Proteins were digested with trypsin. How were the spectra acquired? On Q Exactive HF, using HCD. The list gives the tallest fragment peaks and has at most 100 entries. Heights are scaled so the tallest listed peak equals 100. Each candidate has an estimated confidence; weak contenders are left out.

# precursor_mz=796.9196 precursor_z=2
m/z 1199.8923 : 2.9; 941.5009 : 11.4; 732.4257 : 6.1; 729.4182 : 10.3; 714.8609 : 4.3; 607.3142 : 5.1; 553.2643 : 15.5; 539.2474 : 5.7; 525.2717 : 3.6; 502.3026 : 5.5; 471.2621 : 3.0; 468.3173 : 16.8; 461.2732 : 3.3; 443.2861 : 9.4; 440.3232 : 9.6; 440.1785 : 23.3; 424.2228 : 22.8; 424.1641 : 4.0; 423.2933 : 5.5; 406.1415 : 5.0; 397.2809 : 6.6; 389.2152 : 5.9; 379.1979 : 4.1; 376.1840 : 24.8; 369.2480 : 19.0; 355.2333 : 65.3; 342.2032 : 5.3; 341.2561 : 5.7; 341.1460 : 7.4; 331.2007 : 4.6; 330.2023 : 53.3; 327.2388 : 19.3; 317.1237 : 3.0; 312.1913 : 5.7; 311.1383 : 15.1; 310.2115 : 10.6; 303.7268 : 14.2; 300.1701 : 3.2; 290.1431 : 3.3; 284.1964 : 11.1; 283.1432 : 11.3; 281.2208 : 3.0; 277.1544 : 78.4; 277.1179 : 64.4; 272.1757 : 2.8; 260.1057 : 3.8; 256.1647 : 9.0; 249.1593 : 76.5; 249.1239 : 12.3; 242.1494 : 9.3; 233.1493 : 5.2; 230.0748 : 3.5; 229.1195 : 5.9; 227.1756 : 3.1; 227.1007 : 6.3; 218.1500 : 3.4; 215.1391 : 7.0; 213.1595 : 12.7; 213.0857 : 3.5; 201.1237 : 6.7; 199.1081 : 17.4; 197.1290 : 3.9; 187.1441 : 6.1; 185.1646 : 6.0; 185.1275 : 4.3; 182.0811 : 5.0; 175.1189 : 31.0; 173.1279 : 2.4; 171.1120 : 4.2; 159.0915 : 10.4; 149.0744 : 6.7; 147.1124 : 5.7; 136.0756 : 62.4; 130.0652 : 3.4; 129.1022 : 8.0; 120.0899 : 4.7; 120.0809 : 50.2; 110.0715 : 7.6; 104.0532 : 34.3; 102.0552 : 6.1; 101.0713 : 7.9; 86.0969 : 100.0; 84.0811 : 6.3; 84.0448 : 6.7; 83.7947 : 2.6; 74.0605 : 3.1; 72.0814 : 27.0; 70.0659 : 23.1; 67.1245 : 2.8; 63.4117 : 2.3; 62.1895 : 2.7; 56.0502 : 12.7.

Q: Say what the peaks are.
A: 175.1189 [y1 +R], 290.1431 [y2 +D], 389.2152 [y3 +V], 502.3026 [y4 +L], 729.4182 [y6 +QV], 941.5009 [y8 +PD], 471.2621 [y8++], 277.1544 [b2 +LY], 424.2228 [b3 +F], 553.2643 [b4 +E], 249.1593 [a2], 525.2717 [a4], 185.1646 [int. VL-CO], 197.1290 [int. VP], 201.1237 [int. EV-CO], 213.0857 [int. PD], 213.1595 [int. VL], 229.1195 [int. EV], 249.1239 [int. FE-CO], 277.1179 [int. FE], 283.1432 [int. YF-CO], 311.1383 [int. YF], 341.1460 [int. PDQ], 376.1840 [int. FEV], 440.1785 [int. YFE], 539.2474 [int. YFEV], 70.0659 [immonium P], 72.0814 [immonium V], 84.0448 [immonium E-H2O], 86.0969 [immonium L/I], 101.0713 [immonium Q], 102.0552 [immonium E], 120.0809 [immonium F], 136.0756 [immonium Y]

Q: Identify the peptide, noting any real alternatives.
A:
1) LYFEVPDQVLVDR 0.99

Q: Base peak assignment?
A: The identity of the m/z 86.0969 peak is immonium L/I: the immonium ion of leucine or isoleucine.